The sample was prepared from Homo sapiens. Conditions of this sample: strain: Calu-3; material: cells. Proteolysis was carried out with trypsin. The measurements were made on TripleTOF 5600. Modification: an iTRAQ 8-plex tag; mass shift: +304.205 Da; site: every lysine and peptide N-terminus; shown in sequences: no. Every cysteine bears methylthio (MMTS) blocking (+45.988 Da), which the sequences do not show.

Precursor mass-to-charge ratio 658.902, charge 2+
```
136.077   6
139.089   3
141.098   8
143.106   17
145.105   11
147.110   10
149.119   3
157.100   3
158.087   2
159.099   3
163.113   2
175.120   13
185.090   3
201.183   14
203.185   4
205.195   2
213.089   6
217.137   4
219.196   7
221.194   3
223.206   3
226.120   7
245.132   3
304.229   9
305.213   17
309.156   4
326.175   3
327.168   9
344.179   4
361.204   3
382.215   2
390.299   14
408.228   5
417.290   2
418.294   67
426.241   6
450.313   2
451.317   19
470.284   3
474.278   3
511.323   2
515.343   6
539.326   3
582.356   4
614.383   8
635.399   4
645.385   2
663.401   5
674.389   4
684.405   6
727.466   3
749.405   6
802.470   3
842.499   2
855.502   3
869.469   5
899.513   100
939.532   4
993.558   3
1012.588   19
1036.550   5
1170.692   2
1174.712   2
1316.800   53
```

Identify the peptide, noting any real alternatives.
IPQTVLWR
Est. probability: 98%

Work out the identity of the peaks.
ion	m/z
y1	175.120
whole tag	305.213
PQT-H2O internal	309.156
PQT internal	327.168
y2	361.204
a1	390.299
b1	418.294
y3	474.278
b2	515.343
y5	674.389
y6	802.470
y7	899.513
precursor	1316.800

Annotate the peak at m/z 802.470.
The ion y6 accounts for m/z 802.470: the last 6 residues (QTVLWR), charge 1+.